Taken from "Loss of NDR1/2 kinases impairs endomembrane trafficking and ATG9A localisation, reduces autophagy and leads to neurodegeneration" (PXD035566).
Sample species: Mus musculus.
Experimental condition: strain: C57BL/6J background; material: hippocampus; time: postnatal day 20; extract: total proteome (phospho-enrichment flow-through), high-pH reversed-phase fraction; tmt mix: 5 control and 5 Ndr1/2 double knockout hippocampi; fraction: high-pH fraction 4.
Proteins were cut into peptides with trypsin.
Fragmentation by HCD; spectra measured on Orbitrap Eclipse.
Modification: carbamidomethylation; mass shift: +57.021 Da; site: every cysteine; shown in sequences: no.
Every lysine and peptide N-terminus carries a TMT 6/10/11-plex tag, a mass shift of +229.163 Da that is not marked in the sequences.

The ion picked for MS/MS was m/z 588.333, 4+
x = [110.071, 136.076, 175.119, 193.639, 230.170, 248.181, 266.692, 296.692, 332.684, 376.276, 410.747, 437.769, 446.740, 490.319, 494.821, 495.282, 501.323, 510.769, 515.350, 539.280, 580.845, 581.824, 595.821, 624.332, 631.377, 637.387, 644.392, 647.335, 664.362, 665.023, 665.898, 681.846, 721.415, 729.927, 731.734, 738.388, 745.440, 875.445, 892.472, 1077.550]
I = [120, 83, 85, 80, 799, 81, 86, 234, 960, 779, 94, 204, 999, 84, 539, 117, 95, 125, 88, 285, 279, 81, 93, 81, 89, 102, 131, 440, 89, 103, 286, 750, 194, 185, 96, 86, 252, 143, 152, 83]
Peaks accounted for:
* 136.076 = imm Y
* 193.639 = b1^2
* 230.170 = cleaved tag
* 266.692 = y2^2
* 332.684 = b3^2
* 376.276 = y1
* 446.740 = b5^2
* 494.821 = y6^2
* 510.769 = b6^2
* 515.350 = y2-NH3
* 539.280 = b7^2
* 580.845 = y8^2
* 595.821 = b8^2
* 624.332 = b9^2
* 637.387 = y9^2
* 644.392 = y3-NH3
* 647.335 = b3-NH3
* 664.362 = b3
* 665.898 = y10^2
* 681.846 = b10^2
* 721.415 = y11-NH3^2
* 729.927 = y11^2
* 738.388 = b11^2
* 745.440 = y4-NH3
* 875.445 = b5-NH3
* 892.472 = b5
* 1077.550 = b7
Possible peptides: {"RYDLDQGLGDLLTERK": "99%"}
PTMs: only the fixed ones; Molecular formula: C97[13C]8H174N26[15N]2O32; Monoisotopic mass: 2349.3058 Da; Matched intensity: 85%; Cleavages seen: 11 of 15; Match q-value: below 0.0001; From protein: E3 ubiquitin-protein ligase BRE1A (Rnf20, Q5DTM8); Residues: 110-125; Species: Mus musculus